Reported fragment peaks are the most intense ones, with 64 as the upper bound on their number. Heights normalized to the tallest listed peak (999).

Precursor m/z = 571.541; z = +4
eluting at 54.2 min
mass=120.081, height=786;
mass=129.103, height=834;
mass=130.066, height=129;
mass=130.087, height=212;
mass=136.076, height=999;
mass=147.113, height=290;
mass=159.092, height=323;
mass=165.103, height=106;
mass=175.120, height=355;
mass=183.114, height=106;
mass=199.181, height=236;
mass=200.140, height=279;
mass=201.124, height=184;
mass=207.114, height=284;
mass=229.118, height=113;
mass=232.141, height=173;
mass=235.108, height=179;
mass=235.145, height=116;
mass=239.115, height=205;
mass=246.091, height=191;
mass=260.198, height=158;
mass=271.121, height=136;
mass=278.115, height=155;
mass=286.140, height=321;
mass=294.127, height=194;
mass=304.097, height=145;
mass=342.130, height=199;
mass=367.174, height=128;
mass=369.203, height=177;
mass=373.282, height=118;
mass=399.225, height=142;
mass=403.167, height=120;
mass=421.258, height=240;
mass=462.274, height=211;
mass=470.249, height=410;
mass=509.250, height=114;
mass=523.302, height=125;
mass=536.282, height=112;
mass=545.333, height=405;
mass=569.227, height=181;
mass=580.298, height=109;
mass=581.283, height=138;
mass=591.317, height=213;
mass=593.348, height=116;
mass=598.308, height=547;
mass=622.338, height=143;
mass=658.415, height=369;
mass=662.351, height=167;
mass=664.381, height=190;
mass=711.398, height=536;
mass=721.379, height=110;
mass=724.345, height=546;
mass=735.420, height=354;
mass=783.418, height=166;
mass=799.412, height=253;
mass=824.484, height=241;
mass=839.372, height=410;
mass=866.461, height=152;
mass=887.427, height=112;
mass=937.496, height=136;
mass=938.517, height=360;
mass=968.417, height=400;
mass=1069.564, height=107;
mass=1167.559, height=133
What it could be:
  IITHQAAMAYNMNLLQTHGR (near certain)
Modified residues: none
Molecular formula: C98H159N31O28S2
Monoisotopic mass: 2282.1412 Da
Explained intensity: 34%
Species: Homo sapiens
Precursor neutral mass: 2282.135 Da
Peak annotations: 136.08 -> immonium Y | 598.31 -> y5 | 711.40 -> y6 | 470.25 -> y4 | 938.52 -> y8 | 175.12 -> y1 | 735.42 -> b7 | 824.48 -> y7 | 199.18 -> a2 | 664.38 -> b6 | 369.20 -> y3 | 232.14 -> y2 | 866.46 -> b8 | 581.28 -> y5-NH3 | 937.50 -> b9 | 367.17 -> internal THQ | 593.35 -> b5 | 580.30 -> y5-H2O | 1069.56 -> y9
Apparently also in the isolation window: KAYVEANQM(ox)LGDLIK, 3+, precursor 570.30. Ions: 147.11 -> y1 | 200.14 -> b2 | 260.20 -> y2 | 373.28 -> y3 | 462.27 -> b4 | 545.33 -> y5 | 591.32 -> b5 | 658.42 -> y6 | 662.35 -> b6

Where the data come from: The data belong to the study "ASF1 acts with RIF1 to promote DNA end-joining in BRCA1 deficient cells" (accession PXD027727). Organism(s): Homo sapiens. Sample details: strain: HEK293T; material: cells; genotype: SFB tag knock-in at endogenous RIF1 N-terminus; treatment: bait: SFB-RIF1; extract: soluble fraction, tandem affinity purification. Digestion: trypsin. Peptides were fragmented with HCD and the spectra were recorded on Q Exactive HF.